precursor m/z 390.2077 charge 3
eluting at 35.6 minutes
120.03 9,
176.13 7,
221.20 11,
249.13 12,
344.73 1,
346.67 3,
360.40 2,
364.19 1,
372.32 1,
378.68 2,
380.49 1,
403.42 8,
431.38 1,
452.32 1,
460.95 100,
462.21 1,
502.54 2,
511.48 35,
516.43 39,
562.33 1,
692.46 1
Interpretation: FTDINFAGKR [secure]
Molecular formula: C53H81N15O15; Mass error: -2.0 ppm; Bond coverage: 6 of 9; Observed mass: 1167.601 Da; Residues whose order the peaks leave open: N5-F6, G8-R10
Annotated peaks:
120.03 imm. F
221.20 a2
249.13 b2
346.67 y6^2
360.40 y3
364.19 b3
403.42 y7^2
431.38 y4
460.95 y8^2
502.54 y9-H2O^2
511.48 y9^2
692.46 y6

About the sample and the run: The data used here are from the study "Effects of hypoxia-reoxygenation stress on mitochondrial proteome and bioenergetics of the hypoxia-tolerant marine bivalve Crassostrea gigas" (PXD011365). Material from Magallana gigas was analysed. Recorded for this sample: material: gill mitochondria. Digest: trypsin. Fragmentation by CID. Fragment m/z values are accurate only to about 0.5.